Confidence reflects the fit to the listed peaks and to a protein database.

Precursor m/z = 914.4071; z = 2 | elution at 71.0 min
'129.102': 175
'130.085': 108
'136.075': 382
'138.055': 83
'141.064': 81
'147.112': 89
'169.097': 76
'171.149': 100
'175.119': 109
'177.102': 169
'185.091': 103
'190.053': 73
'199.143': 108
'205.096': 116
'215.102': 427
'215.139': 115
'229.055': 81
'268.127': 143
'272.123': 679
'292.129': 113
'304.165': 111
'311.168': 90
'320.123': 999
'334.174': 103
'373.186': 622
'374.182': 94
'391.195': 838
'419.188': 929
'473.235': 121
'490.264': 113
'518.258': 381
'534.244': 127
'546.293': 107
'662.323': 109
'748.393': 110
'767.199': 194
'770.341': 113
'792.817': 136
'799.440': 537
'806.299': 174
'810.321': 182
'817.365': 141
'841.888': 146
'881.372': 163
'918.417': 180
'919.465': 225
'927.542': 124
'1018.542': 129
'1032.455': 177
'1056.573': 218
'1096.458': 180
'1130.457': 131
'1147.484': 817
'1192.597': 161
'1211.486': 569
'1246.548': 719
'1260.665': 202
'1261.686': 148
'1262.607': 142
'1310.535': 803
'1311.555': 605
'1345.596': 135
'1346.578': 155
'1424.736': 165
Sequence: VDGFVVDNTAM(ox)EDNSAK
Chance of being right: 99%
Modifications: oxidation on M11 | Formula: C75H118N20O31S | Calculated mass: 1826.7993 Da | Explained intensity: 57% | Protein match: NRCAM (MEDL_67310, A0A8S3VFB3) | Taxon: Mytilus edulis
What each peak is:
ion	m/z
y1-H2O	129.10
y1-NH3	130.09
y1	147.11
b2	215.10
b3	272.12
int GFV	304.17
int DGF	320.12
a4	391.20
b4	419.19
a5	490.26
b5	518.26
y5	534.24
y14-NH3 2+	770.34
y7	810.32
y8-CH4SO	817.37
y8	881.37
y9-CH4SO	918.42
y10-CH4SO	1032.46
y10	1096.46
y11-CH4SO	1147.48
y11	1211.49
y12-CH4SO	1246.55
y12	1310.54
Likely also present: GIYAYGFEKPSAIQQR (2+), giving y1 175.12, b3 334.17, y7 799.44, y9 1056.57, y11 1260.67

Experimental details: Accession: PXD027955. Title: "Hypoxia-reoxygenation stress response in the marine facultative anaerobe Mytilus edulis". The sample was taken from Mytilus edulis. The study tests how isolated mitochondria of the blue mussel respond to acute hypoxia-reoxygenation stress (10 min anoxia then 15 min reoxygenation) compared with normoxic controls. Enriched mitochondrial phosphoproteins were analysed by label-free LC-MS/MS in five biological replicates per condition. Conditions of this sample: material: digestive gland mitochondria; extract: phosphoprotein enrichment; treatment: normoxic control. The digest was prepared with trypsin. Note that the instrument was Q Exactive.